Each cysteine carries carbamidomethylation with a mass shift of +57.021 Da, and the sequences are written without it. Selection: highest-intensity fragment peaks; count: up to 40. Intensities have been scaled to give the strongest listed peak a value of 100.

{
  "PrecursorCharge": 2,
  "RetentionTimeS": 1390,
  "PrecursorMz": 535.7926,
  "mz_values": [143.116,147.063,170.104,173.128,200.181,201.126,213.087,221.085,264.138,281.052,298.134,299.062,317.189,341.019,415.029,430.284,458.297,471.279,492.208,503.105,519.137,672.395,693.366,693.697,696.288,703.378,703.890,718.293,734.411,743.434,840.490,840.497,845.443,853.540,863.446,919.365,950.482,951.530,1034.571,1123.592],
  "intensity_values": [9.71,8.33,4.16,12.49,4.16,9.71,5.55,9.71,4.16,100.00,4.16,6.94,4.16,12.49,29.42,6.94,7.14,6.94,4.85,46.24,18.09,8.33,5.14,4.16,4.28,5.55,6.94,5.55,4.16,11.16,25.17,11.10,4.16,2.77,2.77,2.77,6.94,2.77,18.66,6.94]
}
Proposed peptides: {"(+42.01)-STPAEIIAAR": 0.90}
PTMs: acetylation on the N-terminus | Chemical formula: C46H79N13O16 | Theoretical neutral mass: 1069.5768 Da | Mass error: -5.7 ppm | Intensity explained: 12% | Bonds covered: 6 of 9 | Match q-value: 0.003
Marked peaks:
- 213.087: b2-H2O+
- 317.189: y3+
- 430.284: y4+
- 471.279: y9++
- 672.395: y6+
- 743.434: y7+
- 840.497: y8+

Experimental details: Experimental condition: organism: Schwanniomyces etchellsii; strain: CECT 11406; material: yeast cells. The peptides result from digestion with trypsin. The instrument in this experiment was TripleTOF 6600+.